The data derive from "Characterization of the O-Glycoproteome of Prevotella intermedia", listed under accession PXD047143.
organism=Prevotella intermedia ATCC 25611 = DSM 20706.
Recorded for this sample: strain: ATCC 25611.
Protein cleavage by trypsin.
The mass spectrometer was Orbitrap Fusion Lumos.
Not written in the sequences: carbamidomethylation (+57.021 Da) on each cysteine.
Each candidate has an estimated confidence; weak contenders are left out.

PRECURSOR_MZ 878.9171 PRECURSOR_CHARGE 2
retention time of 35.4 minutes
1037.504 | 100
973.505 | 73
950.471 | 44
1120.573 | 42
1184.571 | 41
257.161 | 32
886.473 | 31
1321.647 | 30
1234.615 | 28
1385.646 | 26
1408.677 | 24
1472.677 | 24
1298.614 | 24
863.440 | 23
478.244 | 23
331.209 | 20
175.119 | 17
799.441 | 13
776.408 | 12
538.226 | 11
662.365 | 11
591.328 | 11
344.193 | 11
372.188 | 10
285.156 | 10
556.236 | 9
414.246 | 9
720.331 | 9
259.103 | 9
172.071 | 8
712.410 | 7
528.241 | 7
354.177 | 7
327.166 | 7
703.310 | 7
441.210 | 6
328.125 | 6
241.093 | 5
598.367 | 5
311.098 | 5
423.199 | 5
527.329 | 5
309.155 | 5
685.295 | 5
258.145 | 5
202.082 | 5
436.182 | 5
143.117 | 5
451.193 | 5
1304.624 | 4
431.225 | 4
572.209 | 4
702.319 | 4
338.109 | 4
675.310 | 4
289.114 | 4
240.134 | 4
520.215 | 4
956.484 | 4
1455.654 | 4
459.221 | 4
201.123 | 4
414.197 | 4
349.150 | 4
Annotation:
172.071,b3
175.119,y1
201.123,int LS
202.082,int SN
240.134,int GLS-18
257.161,y2-17
258.145,int GLS
285.156,b4
289.114,int SSN
331.209,y3
344.193,a5
349.150,int SNF
354.177,b5-18
372.188,b5
414.246,y4-64
431.225,a6
436.182,int SSNF
441.210,b6-18
459.221,b6
478.244,y4
527.329,y5-64
556.236,b7-17
591.328,y5
598.367,y6-64
662.365,y6
702.319,b8-18
703.310,b8-17
712.410,y7-64
720.331,b8
776.408,y7
799.441,y8-64
863.440,y8
886.473,y9-64
950.471,y9
973.505,y10-64
1037.504,y10
1120.573,y11-64
1184.571,y11
1234.615,y12-64
1298.614,y12
1321.647,y13-64
1385.646,y13
1408.677,y14-64
1455.654,y14-17
1472.677,y14
Candidates:
* GGGLSSNFSSSNAIM(ox)GVR | 0.99
Theoretical neutral mass: 1755.8210 Da; Bond coverage: 14 of 17; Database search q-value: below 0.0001; Precursor neutral mass: 1755.820 Da